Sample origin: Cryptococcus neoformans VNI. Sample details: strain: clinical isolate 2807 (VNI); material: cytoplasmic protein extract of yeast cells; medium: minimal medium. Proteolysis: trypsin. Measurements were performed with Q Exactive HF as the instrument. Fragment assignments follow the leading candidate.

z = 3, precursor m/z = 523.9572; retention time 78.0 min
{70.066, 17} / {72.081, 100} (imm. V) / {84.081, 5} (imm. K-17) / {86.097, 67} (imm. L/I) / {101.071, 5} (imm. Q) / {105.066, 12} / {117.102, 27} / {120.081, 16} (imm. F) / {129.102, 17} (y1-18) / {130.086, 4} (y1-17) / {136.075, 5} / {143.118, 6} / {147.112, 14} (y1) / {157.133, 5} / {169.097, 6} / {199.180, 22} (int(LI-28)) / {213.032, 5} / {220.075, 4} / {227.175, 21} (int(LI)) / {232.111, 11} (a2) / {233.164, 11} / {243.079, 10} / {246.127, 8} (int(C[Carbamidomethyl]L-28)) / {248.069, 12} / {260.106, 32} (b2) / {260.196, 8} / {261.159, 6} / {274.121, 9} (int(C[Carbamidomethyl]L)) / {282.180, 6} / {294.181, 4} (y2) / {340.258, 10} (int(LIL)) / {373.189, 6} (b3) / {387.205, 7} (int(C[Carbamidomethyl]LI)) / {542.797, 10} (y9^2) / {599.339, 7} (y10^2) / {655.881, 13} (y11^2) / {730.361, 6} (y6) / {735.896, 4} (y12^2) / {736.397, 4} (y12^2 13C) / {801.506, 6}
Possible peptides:
1) VC[Carbamidomethyl]LILLQGHNQFK [very high, 99%]
Mods: carbamidomethylation on C2; Elemental formula: C71H116N20O18S; Precursor error: +0.0 ppm; Intensity explained: 73%; Bonds covered: 7 of 12